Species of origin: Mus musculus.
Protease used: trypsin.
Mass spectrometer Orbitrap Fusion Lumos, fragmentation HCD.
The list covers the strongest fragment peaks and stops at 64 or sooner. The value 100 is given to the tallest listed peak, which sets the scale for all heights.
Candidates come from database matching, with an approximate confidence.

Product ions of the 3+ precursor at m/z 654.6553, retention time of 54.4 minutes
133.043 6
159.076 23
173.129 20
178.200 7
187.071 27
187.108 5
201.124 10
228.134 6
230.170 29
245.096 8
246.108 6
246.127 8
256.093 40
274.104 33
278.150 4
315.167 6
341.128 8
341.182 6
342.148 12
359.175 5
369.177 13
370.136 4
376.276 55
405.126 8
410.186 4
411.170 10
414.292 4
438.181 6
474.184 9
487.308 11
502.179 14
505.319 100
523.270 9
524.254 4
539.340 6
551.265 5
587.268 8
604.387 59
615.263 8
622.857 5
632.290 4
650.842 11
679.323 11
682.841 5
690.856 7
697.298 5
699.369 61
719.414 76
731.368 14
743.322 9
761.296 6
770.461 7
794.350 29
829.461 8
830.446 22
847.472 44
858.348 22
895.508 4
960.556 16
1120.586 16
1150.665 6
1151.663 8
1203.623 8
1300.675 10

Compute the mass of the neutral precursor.
Mass (neutral) 1960.944 Da, computed as (m/z − 1.00728) × 3.

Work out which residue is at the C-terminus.
Lysine (K).

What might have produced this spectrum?
DASINPPM(ox)C(cam)LQDVEK(tmt)
Conf.: fairly high, 95%

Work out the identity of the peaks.
133.043 = C(cam) immonium | 159.076 = a2 | 173.129 = int(SI-CO) | 187.071 = b2 | 201.124 = int(SI) | 228.134 = int(IN) | 230.170 = whole tag | 245.096 = int(PM(ox)) | 246.108 = a3 | 256.093 = b3-H2O | 274.104 = b3 | 315.167 = int(SIN) | 342.148 = int(PPM(ox)) | 369.177 = b4-H2O | 376.276 = y1 | 405.126 = int(PM(ox)C(cam)) | 487.308 = y2-H2O | 502.179 = int(PPM(ox)C(cam)) | 505.319 = y2 | 604.387 = y3 | 615.263 = int(PPM(ox)C(cam)L) | 650.842 = y9-CH4SO(2+) | 682.841 = y9(2+) | 699.369 = y10-CH4SO(2+) | 719.414 = y4 | 731.368 = y10(2+) | 743.322 = int(PPM(ox)C(cam)LQ) | 761.296 = int(PM(ox)C(cam)LQD) | 829.461 = y5-H2O | 830.446 = y5-NH3 | 847.472 = y5 | 960.556 = y6 | 1120.586 = y7 | 1203.623 = y8-CH4SO | 1300.675 = y9-CH4SO

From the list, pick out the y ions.
y1, y2, y3, y4, y5, y6, y7, y9 and y10.